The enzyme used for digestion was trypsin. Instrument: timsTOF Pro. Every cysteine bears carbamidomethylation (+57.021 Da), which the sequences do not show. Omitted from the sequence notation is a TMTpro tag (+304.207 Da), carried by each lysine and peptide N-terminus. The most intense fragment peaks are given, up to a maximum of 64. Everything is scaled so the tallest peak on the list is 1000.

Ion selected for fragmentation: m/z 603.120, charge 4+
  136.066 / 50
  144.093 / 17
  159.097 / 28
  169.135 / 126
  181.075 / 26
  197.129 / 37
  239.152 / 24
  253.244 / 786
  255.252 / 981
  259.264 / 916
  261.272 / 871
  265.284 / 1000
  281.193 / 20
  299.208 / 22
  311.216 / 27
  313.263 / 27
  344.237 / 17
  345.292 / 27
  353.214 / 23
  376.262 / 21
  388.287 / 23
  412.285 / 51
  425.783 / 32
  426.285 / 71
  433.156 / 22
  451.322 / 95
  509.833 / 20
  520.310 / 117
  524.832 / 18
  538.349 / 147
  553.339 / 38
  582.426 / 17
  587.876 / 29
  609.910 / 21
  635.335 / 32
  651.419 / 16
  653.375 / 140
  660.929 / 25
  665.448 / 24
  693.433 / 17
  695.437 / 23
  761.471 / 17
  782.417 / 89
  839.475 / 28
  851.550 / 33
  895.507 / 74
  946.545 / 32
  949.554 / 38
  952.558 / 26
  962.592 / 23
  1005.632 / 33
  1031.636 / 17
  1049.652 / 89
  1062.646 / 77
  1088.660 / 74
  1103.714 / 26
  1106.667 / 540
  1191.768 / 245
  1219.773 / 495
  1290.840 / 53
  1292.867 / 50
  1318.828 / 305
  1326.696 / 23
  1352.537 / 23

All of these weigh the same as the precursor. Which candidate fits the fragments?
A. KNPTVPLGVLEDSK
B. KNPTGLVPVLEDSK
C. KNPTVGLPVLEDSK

Option B.

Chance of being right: 99%
Fragment ions:
| m/z | ion |
|---|---|
| 426.285 | b2²⁺ |
| 451.322 | y1 |
| 538.349 | y2 |
| 651.419 | b7-NH3²⁺ |
| 653.375 | y3 |
| 782.417 | y4 |
| 851.550 | b2 |
| 895.507 | y5 |
| 1031.636 | b4-H2O |
| 1049.652 | b4 |
| 1088.660 | b5-H2O |
| 1106.667 | b5 |
| 1191.768 | a6 |
| 1219.773 | b6 |
| 1290.840 | a7 |
| 1318.828 | b7 |